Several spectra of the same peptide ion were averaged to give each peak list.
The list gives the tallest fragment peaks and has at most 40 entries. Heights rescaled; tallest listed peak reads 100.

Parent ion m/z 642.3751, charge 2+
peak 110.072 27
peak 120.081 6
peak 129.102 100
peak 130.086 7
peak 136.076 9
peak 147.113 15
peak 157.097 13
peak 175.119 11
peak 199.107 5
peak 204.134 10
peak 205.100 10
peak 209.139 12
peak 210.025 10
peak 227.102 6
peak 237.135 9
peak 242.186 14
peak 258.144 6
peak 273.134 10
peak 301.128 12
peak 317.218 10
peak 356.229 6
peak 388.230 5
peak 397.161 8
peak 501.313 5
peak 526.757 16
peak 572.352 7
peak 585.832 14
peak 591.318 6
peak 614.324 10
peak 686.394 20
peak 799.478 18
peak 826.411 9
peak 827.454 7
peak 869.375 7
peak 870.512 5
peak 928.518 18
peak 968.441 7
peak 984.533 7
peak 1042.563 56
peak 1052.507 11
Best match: LKNELNALVNR, confident
Modifications: none
Elemental formula: C55H98N18O17
Monoisotopic mass: 1282.7357 Da
Intensity explained: 32%
From protein: Ras-like GTPase YcjX (ycjX, P76046)
Protein positions: 4-14
Order taken from the database: V9-N10
Fragment annotation: 175.119: y1, 242.186: b2, 356.229: b3, 388.230: y3, 501.313: y4, 572.352: y5, 585.832: y10 2+, 686.394: y6, 799.478: y7, 928.518: y8, 1042.563: y9

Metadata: The sample was prepared from Escherichia coli. Method used for fragmentation: HCD.